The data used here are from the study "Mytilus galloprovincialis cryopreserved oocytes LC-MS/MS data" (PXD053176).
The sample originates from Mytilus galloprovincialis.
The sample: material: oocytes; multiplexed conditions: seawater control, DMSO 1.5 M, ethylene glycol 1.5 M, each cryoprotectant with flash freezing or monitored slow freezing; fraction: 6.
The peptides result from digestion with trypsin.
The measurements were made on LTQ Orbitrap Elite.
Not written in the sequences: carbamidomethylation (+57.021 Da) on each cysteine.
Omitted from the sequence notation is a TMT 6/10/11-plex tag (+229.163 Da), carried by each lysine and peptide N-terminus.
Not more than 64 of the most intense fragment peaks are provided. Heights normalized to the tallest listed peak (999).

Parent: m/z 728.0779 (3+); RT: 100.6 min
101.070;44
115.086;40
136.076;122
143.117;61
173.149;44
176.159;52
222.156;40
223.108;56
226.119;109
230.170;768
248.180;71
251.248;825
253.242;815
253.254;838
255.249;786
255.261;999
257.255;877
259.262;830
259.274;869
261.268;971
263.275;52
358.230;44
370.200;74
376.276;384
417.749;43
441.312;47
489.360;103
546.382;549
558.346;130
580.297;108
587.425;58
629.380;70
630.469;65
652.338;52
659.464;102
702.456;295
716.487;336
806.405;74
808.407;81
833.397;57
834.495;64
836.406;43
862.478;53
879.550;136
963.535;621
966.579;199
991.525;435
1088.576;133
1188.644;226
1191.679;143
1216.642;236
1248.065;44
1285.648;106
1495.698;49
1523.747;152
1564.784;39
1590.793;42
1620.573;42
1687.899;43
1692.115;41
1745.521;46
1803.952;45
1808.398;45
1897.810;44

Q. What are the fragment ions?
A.
imm. Q 101.070
imm. Y 136.076
cleaved tag 230.170
y1 376.276
y2 489.360
y3 546.382
b1 587.425
b7(2+) 652.338
y4 659.464
b2 702.456
y5 716.487
a3 834.495
b3 862.478
y6 879.550
a4 963.535
y7 966.579
b4 991.525
b5 1088.576
a6 1188.644
y9 1191.679
b6 1216.642
b7-H2O 1285.648
b9 1523.747

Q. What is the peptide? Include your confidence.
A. KDCEPQSYGIGLK
Confidence: very high, 99%

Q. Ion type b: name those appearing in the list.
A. b1, b2, b3, b4, b5, b6, b7 and b9.

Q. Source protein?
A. Electron transfer flavoprotein-ubiquinone oxidoreductase (MGAL_10B066742, A0A8B6ECM9), residues 251 to 263.